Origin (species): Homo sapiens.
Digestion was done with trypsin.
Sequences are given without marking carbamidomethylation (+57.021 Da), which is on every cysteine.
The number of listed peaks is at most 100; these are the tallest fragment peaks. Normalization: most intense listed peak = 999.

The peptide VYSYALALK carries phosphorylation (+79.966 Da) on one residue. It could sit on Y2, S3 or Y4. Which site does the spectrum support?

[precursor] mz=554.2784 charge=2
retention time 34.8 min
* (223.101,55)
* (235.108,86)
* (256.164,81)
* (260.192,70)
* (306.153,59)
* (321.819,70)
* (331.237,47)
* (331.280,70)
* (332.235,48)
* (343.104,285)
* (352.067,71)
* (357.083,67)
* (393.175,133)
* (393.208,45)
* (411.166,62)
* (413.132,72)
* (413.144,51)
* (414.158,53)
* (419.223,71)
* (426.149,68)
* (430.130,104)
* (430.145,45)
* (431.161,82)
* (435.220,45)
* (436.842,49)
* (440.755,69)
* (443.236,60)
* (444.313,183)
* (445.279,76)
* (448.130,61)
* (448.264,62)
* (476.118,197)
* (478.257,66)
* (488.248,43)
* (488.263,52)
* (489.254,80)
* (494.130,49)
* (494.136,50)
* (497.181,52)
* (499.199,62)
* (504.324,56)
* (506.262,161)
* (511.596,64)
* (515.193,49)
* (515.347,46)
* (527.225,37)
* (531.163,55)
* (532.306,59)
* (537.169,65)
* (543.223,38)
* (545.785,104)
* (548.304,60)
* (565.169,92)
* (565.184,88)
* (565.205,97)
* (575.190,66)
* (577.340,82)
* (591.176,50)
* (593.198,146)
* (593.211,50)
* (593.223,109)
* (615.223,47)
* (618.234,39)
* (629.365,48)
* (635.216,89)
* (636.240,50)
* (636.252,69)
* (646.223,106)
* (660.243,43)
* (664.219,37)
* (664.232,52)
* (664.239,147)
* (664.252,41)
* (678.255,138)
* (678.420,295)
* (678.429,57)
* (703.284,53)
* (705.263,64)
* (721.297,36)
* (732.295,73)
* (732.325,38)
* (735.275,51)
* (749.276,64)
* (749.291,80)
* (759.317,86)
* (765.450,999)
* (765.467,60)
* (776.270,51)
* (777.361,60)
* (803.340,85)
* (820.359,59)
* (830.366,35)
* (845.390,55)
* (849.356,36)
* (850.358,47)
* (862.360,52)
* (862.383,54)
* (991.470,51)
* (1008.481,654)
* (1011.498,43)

The modification resides on Y2; written in full, VY[Phospho]SYALALK. On the basis of b2 at 343.104 and y7 at 765.450, the site that fits is Y2, not S3. The ion evidence from b2 at 343.104, y6 at 678.420 and y7 at 765.450 matches a modified Y2 and not a modification on Y4.

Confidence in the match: very strong
Peak labels: internal ALA = 256.164 | y2 = 260.192 | y3 = 331.237 | b2 = 343.104 | b3 = 430.145 | y4 = 444.313 | internal Y[Phospho]SY-H2O = 476.118 | internal Y[Phospho]SY = 494.130 | y5 = 515.347 | internal Y[Phospho]SYA = 565.169 | a4 = 565.205 | b4-H2O = 575.190 | b4 = 593.198 | a5 = 636.240 | b5-H2O = 646.223 | b5 = 664.239 | y6 = 678.420 | b6-H2O = 759.317 | y7 = 765.450 | y8-NH3 = 991.470 | y8 = 1008.481